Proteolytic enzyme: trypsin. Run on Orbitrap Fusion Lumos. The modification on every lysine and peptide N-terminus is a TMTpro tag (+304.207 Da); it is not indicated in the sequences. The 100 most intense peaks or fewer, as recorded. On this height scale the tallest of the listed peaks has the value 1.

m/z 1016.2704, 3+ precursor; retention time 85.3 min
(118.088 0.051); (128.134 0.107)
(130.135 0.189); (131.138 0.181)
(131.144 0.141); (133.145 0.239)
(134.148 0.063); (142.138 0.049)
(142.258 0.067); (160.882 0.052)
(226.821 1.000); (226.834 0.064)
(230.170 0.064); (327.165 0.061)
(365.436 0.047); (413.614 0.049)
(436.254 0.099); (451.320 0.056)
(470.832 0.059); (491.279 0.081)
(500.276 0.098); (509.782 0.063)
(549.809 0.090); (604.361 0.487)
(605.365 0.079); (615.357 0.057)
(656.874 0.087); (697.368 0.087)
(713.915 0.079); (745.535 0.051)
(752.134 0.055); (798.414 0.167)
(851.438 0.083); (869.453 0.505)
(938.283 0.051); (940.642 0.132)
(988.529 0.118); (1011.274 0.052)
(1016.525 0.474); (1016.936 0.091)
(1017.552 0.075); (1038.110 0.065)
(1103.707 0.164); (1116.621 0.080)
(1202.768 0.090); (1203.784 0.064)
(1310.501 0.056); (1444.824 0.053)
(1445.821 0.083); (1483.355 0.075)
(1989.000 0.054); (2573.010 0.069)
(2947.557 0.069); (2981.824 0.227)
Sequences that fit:
- DAIPTQSVLTITSNVVYGKK (90%)
Elemental formula: C119[13C]21H235N27[15N]6O40 | Calculated mass: 3045.7896 Da | Stretches of unproven order: D1-A2, P4-V8, L9-V15, G18-K19
Peak assignments: 128.134 (reporter ion), 130.135 (reporter ion), 131.138 (reporter ion), 131.144 (reporter ion), 133.145 (reporter ion), 134.148 (reporter ion), 327.165 (internal-PTQ), 451.320 (y1), 491.279 (b2), 604.361 (b3), 605.365 (b3 M+1), 940.642 (y3), 1103.707 (y4), 1116.621 (b8), 1202.768 (y5)